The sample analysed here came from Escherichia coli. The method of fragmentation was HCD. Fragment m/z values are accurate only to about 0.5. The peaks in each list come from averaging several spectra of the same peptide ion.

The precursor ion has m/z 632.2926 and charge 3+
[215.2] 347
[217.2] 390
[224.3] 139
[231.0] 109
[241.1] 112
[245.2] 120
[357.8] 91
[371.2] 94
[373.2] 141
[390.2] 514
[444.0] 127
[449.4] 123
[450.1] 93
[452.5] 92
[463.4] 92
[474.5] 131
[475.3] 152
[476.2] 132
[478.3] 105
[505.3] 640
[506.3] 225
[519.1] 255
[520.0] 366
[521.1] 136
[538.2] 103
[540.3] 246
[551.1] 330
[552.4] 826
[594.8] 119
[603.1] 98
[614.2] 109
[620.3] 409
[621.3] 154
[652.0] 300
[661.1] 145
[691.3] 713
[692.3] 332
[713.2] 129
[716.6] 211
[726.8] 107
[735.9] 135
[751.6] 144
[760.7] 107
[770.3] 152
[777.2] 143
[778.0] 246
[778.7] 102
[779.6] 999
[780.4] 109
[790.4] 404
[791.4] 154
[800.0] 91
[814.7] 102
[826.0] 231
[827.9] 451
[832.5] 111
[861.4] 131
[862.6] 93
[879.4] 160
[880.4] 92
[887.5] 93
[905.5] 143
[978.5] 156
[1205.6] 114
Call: MIQEQTM[Oxidation]LNVADN[Deamidated]SGAR
Certainty: good
Could also be: none close
Mods: oxidation on M7 and deamidation on N13 | Calculated monoisotopic mass: 1893.8561 Da | Share of listed intensity explained: 31% | Cleavages seen: 7 of 16 | Protein match: Large ribosomal subunit protein uL14 (rplN, P0ADY3) | Protein positions: 1-17 | Species: Escherichia coli | Stretches of unproven order: M1-I2, E4-N9, S14-R17
Peak identities:
[215.2] 347 "unknown"
[217.2] 390 "a2"
[224.3] 139 "unknown"
[231.0] 109 "unknown"
[241.1] 112 "unknown"
[245.2] 120 "b2"
[357.8] 91 "unknown"
[371.2] 94 "unknown"
[373.2] 141 "b3"
[390.2] 514 "y4"
[444.0] 127 "unknown"
[449.4] 123 "unknown"
[450.1] 93 "unknown"
[452.5] 92 "unknown"
[463.4] 92 "unknown"
[474.5] 131 "unknown"
[475.3] 152 "unknown"
[476.2] 132 "unknown"
[478.3] 105 "unknown"
[505.3] 640 "y5"
[506.3] 225 "y5 13C"
[519.1] 255 "unknown"
[520.0] 366 "unknown"
[521.1] 136 "unknown"
[538.2] 103 "unknown"
[540.3] 246 "unknown"
[551.1] 330 "unknown"
[552.4] 826 "unknown"
[594.8] 119 "unknown"
[603.1] 98 "unknown"
[614.2] 109 "unknown"
[620.3] 409 "y6"
[621.3] 154 "y6 13C"
[652.0] 300 "unknown"
[661.1] 145 "unknown"
[691.3] 713 "y7"
[692.3] 332 "y7 13C"
[713.2] 129 "unknown"
[716.6] 211 "unknown"
[726.8] 107 "unknown"
[735.9] 135 "unknown"
[751.6] 144 "unknown"
[760.7] 107 "unknown"
[770.3] 152 "unknown"
[777.2] 143 "unknown"
[778.0] 246 "unknown"
[778.7] 102 "unknown"
[779.6] 999 "unknown"
[780.4] 109 "unknown"
[790.4] 404 "y8"
[791.4] 154 "y8 13C"
[800.0] 91 "unknown"
[814.7] 102 "unknown"
[826.0] 231 "unknown"
[827.9] 451 "unknown"
[832.5] 111 "unknown"
[861.4] 131 "unknown"
[862.6] 93 "unknown"
[879.4] 160 "unknown"
[880.4] 92 "unknown"
[887.5] 93 "unknown"
[905.5] 143 "unknown"
[978.5] 156 "unknown"
[1205.6] 114 "unknown"